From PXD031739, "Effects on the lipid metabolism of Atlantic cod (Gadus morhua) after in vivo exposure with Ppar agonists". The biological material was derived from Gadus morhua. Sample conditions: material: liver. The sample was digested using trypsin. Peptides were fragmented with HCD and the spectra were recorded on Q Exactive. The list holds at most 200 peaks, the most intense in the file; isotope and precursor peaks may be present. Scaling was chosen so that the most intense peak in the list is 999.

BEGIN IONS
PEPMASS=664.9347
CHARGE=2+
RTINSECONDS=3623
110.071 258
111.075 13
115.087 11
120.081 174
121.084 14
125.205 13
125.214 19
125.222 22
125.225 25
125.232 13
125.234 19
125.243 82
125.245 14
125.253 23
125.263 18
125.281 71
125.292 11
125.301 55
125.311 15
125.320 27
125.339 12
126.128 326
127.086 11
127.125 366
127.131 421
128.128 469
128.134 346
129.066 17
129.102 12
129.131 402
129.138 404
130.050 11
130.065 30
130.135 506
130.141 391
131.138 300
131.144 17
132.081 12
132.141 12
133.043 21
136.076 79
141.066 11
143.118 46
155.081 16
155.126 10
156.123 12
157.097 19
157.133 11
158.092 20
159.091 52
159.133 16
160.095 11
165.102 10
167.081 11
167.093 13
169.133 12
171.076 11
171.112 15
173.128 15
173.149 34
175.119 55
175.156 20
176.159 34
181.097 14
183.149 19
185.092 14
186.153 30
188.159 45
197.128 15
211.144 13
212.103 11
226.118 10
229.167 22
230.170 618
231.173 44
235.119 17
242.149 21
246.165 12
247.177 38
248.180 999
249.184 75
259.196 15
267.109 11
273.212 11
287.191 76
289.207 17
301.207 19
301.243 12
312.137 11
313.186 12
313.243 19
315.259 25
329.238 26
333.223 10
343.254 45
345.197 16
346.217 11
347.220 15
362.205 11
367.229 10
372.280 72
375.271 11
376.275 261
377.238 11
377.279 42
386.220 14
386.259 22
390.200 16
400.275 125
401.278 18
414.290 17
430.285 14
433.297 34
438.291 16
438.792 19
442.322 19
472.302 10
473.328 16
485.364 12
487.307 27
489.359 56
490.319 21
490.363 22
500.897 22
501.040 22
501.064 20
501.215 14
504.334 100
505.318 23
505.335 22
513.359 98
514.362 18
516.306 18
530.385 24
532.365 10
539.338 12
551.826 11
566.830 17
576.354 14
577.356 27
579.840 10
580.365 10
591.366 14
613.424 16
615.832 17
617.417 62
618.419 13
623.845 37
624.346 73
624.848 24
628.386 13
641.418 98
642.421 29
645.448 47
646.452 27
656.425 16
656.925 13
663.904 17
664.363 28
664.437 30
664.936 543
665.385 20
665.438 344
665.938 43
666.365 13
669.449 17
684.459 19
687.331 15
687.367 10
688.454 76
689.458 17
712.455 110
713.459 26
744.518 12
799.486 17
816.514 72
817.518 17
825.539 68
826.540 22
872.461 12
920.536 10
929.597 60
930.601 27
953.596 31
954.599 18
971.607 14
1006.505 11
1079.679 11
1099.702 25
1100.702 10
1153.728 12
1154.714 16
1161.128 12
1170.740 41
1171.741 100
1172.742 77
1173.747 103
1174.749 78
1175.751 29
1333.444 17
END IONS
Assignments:
376.275	y1+ +K[TMT6plex]
504.334	y2+ +Q
617.417	y3+ +I
688.454	y4+ +A
816.514	y5+ +Q
929.597	y6+ +L
287.191	b1+ +[TMT6plex]-G
400.275	b2+ +I
513.359	b3+ +L
641.418	b4+ +Q
712.455	b5+ +A
825.539	b6+ +I
953.596	b7+ +Q
487.307	y2-NH3+
799.486	y5-NH3+
259.196	a1+
372.280	a2+
485.364	a3+
613.424	a4+
684.459	a5+
656.425	p-NH3++
664.936	p++
313.186	LQA internal
230.170	tag ion
126.128	reporter ion
127.125	reporter ion
127.131	reporter ion
128.128	reporter ion
128.134	reporter ion
129.131	reporter ion
129.138	reporter ion
130.135	reporter ion
130.141	reporter ion
131.138	reporter ion
131.144	reporter ion
132.141	reporter ion isotope
231.173	tag ion isotope
377.279	y1+ isotope
401.278	b2+ isotope
505.335	y2+ isotope
514.362	b3+ isotope
618.419	y3+ isotope
642.421	b4+ isotope
656.925	p-NH3++ isotope
665.438	p++ isotope
665.938	p++ 2nd isotope
689.458	y4+ isotope
713.459	b5+ isotope
817.518	y5+ isotope
826.540	b6+ isotope
930.601	y6+ isotope
954.599	b7+ isotope
Putative IDs:
1. [TMT6plex]-GILQAIQK[TMT6plex] | 99%
Modified residues: a TMT 6/10/11-plex tag on the N-terminus and a TMT 6/10/11-plex tag on K8
Molecular formula: C55[13C]8H111N13[15N]2O15
Monoisotopic mass: 1327.8593 Da
Share of listed intensity explained: 61%
Backbone bonds with an ion: 7 of 7
Source protein: Reticulon (LOC115559652, A0A8C5CX18)
Precursor neutral mass: 1327.855 Da